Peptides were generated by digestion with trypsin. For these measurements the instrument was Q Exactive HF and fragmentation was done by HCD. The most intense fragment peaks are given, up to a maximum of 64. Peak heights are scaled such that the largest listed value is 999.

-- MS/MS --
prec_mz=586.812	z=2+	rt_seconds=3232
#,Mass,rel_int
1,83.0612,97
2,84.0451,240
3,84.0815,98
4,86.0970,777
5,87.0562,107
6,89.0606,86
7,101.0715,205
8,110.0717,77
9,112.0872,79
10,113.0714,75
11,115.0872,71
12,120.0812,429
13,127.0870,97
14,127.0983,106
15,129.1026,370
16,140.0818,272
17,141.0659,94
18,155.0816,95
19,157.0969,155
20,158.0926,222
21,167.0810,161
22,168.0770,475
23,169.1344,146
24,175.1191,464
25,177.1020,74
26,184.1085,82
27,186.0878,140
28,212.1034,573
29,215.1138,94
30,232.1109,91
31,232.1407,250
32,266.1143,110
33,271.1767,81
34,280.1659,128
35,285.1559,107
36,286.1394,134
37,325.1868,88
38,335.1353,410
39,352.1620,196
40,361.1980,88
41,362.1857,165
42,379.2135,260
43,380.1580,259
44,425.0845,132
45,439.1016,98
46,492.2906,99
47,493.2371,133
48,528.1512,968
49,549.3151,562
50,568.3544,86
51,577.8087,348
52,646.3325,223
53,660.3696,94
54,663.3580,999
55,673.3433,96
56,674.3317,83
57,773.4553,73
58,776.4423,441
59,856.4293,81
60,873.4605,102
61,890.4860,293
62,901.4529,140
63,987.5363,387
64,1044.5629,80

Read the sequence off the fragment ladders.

The precursor ion (m/z 586.812, charge 2+) has a neutral mass of 1171.609 Da.

y ions read from the C-terminal end; the starting point is water plus a proton (19.018):
y1 175.1191: +156.1013 = R
y2 232.1407: +57.0216 = G
y3 379.2135: +147.0728 = F
y4 492.2906: +113.0771 = L/I
y5 549.3151: +57.0245 = G
y6 663.3580: +114.0429 = N
y7 776.4423: +113.0843 = L/I
y8 890.4860: +114.0437 = N
y9 987.5363: +97.0503 = P
y10 1044.5629: +57.0266 = G
Going from the last y ion to the whole peptide (MH+): 128.05 = Q

Sequence matched: QGPNLNGLFGR (theoretical mass 1171.610 Da). Note that the steps do not separate L from I.

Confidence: very high
Peaks accounted for: 84.0451 (imm. Q-NH3) | 86.0970 (imm. L/I) | 87.0562 (imm. N) | 101.0715 (a(1)) | 112.0872 (imm. R-NH3) | 120.0812 (imm. F) | 127.0870 (int. GP-CO) | 155.0816 (int. GP) | 158.0926 (a(2)) | 168.0770 (b(2)-H2O) | 175.1191 (y(1)) | 184.1085 (int. PN-CO) | 186.0878 (b(2)) | 212.1034 (int. PN) | 215.1138 (y(2)-NH3) | 232.1407 (y(2)) | 266.1143 (b(3)-NH3) | 285.1559 (int. LNG) | 325.1868 (int. PNL) | 361.1980 (y(3)-H2O) | 362.1857 (y(3)-NH3) | 379.2135 (y(3)) | 380.1580 (b(4)-NH3) | 492.2906 (y(4)) | 493.2371 (b(5)-NH3) | 549.3151 (y(5)) | 577.8087 (parent-H2O++) | 646.3325 (y(6)-NH3) | 663.3580 (y(6)) | 776.4423 (y(7)) | 873.4605 (y(8)-NH3) | 890.4860 (y(8)) | 987.5363 (y(9)) | 1044.5629 (y(10))